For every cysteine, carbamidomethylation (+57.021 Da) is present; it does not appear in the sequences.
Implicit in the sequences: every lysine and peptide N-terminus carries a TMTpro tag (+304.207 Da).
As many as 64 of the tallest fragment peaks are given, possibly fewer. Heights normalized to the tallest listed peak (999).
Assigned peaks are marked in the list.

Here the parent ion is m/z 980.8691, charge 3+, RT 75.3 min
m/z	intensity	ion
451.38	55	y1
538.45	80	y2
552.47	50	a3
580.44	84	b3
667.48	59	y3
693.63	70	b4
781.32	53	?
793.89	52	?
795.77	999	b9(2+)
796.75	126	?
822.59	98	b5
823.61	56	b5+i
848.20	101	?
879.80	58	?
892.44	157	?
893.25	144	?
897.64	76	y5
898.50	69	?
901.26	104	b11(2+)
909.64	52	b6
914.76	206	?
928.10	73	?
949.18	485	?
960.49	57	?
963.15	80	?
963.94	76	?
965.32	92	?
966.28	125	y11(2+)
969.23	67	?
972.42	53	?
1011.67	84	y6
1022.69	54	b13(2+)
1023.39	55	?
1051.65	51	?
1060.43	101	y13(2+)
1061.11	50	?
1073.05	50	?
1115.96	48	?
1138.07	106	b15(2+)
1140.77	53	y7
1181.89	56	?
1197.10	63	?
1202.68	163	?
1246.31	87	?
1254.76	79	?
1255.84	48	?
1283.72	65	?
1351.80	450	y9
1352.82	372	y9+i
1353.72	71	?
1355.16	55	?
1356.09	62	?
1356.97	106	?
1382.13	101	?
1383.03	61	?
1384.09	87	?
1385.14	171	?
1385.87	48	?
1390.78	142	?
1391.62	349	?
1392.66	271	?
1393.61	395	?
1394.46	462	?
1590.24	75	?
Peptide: AGFIESTFKPNENTEESK (confidence 99%)
Mass error: +5.3 ppm; Share of listed intensity explained: 37%; Backbone bonds with an ion: 12 of 17; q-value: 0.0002; Protein match: Eukaryotic translation initiation factor 2-alpha kinase 3 (EIF2AK3, Q9NZJ5); Residues: 276-293; Order not shown by the fragments: A1-F3, F8-K9, P10-N11, T14-E15

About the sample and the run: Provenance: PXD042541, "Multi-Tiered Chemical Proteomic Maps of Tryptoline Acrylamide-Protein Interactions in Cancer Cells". Sampled organism(s): Homo sapiens. The study maps protein targets of stereochemically defined, alkyne-tagged tryptoline acrylamide electrophiles (stereoprobes) in human cancer cells. It combines protein-directed and cysteine-directed activity-based protein profiling of compound-treated cells. Each run appears to combine several compound treatments in one multiplexed sample. Recorded for this sample: strain: Ramos; material: cells. Digested with trypsin. The technique used to fragment the peptides was CID. Fragment tolerance: 0.5 m/z.